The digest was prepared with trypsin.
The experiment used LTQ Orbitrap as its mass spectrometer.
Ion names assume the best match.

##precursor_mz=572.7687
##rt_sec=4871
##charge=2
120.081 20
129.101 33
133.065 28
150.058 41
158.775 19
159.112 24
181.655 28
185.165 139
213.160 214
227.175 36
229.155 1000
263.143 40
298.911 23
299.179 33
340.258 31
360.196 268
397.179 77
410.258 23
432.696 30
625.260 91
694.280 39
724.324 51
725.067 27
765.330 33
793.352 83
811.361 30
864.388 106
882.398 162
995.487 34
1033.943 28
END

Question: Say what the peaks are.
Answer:
y1 150.058
y2 263.143
b8-H2O++ 397.179
b9-H2O++ 432.696
b6 625.260
b7 724.324
b8-H2O 793.352
b8 811.361
b9-H2O 864.388
b9 882.398
b10 995.487

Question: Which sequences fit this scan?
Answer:
1. SHDGDIVSAIM, probability 99%

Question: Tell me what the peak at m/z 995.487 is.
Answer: Peak m/z 995.487 -> b10: the first 10 residues (SHDGDIVSAI), charge 1+.

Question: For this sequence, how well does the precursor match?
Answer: Error -0.2 ppm vs. calculated m/z 572.7688.